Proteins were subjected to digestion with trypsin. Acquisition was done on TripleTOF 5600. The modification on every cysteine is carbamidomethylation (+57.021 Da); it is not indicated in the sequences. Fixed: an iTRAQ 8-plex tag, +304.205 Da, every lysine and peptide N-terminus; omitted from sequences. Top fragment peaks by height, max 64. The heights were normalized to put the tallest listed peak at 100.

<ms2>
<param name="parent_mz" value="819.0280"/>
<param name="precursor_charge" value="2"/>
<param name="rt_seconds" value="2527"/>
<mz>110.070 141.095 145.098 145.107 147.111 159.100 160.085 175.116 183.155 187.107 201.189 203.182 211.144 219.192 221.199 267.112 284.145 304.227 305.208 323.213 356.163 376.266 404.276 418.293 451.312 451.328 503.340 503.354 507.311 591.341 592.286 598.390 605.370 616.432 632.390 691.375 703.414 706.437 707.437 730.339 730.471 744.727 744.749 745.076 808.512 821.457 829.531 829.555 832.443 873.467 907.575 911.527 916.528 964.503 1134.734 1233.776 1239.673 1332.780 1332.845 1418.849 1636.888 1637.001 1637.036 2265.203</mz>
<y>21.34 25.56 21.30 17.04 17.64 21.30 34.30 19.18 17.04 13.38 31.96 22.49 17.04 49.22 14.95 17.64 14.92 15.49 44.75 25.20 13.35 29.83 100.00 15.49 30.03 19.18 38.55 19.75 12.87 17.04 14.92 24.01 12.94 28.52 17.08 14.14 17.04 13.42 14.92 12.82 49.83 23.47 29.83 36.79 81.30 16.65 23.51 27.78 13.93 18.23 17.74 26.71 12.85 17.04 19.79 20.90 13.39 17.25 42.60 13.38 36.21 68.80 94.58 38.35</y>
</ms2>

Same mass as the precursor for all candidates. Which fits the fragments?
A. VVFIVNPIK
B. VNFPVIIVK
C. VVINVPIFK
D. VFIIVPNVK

C = VVINVPIFK.

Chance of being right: 99%
Fragment ions: 451.312: y1 | 598.390: y2 | 808.512: y4 | 907.575: y5 | 1134.734: y7 | 1233.776: y8 | 404.276: b1 | 503.354: b2 | 616.432: b3 | 730.471: b4 | 829.555: b5 | 305.208: whole tag